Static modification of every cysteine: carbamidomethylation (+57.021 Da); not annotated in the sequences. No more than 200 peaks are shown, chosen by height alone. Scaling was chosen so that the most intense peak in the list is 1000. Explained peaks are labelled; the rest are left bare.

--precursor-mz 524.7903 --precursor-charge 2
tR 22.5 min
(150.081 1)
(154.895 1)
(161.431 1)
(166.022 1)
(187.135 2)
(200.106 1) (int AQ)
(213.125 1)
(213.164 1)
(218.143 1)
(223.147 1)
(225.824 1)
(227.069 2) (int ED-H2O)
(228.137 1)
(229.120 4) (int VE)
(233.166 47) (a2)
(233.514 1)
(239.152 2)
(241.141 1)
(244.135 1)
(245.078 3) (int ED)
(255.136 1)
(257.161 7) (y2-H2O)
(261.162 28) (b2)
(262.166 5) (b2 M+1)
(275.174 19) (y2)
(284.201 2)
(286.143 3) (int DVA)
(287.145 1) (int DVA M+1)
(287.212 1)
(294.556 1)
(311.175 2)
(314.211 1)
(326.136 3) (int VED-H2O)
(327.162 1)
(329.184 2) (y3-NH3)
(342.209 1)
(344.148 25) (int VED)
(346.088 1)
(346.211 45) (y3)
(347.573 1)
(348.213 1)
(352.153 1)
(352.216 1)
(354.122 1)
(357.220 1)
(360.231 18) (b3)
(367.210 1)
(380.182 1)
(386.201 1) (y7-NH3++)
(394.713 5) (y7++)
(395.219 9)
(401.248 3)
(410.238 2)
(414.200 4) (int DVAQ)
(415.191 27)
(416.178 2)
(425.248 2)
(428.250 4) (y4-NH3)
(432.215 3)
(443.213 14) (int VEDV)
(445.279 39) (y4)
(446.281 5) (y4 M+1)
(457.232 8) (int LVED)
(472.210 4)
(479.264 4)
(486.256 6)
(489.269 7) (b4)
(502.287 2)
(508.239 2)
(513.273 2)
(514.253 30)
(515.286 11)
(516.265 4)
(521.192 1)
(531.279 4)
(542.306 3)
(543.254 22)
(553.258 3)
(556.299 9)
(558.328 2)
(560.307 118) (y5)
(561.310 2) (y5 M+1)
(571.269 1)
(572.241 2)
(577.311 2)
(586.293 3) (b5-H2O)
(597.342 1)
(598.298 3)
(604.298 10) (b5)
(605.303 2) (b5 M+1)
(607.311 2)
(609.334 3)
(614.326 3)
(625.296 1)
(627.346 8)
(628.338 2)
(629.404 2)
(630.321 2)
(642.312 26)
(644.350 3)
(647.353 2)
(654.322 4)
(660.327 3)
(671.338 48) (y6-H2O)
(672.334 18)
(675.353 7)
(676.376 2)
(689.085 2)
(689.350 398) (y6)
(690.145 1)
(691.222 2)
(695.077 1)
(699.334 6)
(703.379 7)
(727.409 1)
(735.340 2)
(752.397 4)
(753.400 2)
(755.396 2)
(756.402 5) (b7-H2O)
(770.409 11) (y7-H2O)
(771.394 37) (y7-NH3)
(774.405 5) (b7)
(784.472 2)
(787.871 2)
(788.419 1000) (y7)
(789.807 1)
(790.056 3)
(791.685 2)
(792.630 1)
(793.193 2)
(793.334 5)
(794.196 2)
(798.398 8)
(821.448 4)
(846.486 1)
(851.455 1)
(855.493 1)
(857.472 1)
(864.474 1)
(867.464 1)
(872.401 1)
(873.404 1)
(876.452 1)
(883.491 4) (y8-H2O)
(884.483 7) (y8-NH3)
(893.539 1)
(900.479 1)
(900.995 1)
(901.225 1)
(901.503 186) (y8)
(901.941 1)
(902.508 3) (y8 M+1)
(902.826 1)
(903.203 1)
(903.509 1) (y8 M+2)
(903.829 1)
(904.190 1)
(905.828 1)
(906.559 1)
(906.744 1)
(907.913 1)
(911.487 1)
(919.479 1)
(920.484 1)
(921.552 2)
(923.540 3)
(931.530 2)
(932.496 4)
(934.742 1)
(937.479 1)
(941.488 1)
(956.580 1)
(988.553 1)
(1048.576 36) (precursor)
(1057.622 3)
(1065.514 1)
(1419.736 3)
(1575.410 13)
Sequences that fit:
* FLVEDVAQK | 0.99
PTMs: none
Elemental formula: C48H77N11O15
Mass error: +5.7 ppm
Cleavages seen: 7 of 8
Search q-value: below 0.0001
Observed mass: 1047.566 Da

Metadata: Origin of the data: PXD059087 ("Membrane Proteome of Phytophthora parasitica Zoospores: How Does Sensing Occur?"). Organism of origin: Phytophthora nicotianae. Flagella and cell bodies separated, membrane proteins enriched (Mem-PER kit), SDS-PAGE gel bands trypsin-digested, C18 desalted; nanoElute C18 Aurora column, timsTOF Pro, positive DDA-PASEF, PEAKS label-free quantification. Sample details: material: zoospore flagella membrane fraction; time: zoospore stage; medium: V8 liquid medium, then 2% water agar for 7 days, zoospores released in water; extract: membrane-enriched (Mem-PER), SDS-PAGE gel band in-gel tryptic digest. The digest was prepared with trypsin. The instrument used was timsTOF Pro.